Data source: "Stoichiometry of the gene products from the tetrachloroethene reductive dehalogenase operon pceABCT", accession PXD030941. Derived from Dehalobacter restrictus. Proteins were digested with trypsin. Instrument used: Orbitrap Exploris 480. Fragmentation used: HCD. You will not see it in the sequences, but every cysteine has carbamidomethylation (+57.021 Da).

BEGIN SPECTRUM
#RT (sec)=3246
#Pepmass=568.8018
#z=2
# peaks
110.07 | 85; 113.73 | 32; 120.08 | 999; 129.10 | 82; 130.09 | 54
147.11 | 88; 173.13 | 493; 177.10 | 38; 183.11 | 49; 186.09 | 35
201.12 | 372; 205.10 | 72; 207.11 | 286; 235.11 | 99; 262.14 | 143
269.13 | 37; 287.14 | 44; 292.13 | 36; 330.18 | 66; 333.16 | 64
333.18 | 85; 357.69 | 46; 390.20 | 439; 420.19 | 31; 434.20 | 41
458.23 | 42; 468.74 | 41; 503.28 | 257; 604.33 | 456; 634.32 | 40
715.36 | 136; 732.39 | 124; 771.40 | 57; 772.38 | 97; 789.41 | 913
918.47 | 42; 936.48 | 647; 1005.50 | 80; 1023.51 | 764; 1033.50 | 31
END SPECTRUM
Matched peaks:
147.11 y1 +K
262.14 y2 +D
333.18 y3 +A
390.20 y4 +G
503.28 y5 +L
604.33 y6 +T
732.39 y7 +Q
789.41 y8 +G
936.48 y9 +F
468.74 y9(2+)
1023.51 y10 +S
201.12 b2 +IS
634.32 b6
129.10 y1-H2O
130.09 y1-NH3
715.36 y7-NH3
357.69 y7-H2O(2+)
771.40 y8-H2O
772.38 y8-NH3
918.47 y9-H2O
1005.50 y10-H2O
183.11 b2-H2O
330.18 b3-H2O
173.13 a2
177.10 int(FG-CO)
186.09 int(GQ)
205.10 int(FG)
207.11 int(SF-CO)
235.11 int(SF)
269.13 int(GQT-H2O)
287.14 int(GQT)
292.13 int(SFG)
333.16 int(FGQ)
420.19 int(SFGQ)
434.20 int(FGQT)
120.08 imm. F
Best match: ISFGQTLGADK - high
Chemical formula: C50H81N13O17
Calculated mass: 1135.5873 Da
Protein: Cobalamin biosynthesis protein CbiX (GQ588_14570, A0A857DN39)
Precursor neutral mass: 1135.589 Da
Stretches of unproven order: none